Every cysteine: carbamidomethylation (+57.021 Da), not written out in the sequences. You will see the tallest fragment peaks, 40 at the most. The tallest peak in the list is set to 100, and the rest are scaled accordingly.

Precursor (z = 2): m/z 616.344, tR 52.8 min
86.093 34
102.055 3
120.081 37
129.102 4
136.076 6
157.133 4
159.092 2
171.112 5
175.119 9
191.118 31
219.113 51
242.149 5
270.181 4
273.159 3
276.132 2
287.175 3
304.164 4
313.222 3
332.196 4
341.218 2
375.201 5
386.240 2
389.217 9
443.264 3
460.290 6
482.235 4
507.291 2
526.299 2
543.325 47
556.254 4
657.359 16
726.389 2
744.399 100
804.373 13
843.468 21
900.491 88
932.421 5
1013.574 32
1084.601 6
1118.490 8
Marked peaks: 744.40 (y7); 900.49 (y9); 219.11 (b2); 543.33 (y5); 120.08 (imm F); 1013.57 (y10); 191.12 (a2); 843.47 (y8); 175.12 (y1); 389.22 (b4); 1084.60 (y11); 171.11 (internal-LG); 242.15 (internal-ALG); 332.20 (b3); 270.18 (internal-LGV); 726.39 (y7-H2O); 526.30 (y5-NH3); 341.22 (internal-ALGV); 507.29 (y10 2+)
Putative peptide: FALGVSNPSALR [0.99]
Formula: C55H90N16O16; Calculated monoisotopic mass: 1230.6721 Da; Share of listed intensity explained: 77%; Bond coverage: 7 of 11; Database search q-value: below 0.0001; Source protein: CDC48 protein (SMACR_00109, A0A8S8ZNS3); Residues the ladder does not order: S6-N7, P8-L11

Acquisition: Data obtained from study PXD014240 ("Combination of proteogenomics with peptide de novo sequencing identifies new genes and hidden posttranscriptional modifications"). Sample source (organism): Sordaria macrospora. Conditions of this sample: strain: R19027 (wild type); genotype: wild type; genome: PRJNA391581; material: mycelium; time: 7 days; medium: BMM liquid medium; method: trypsin digestion, pH 8. Digestion enzyme: trypsin.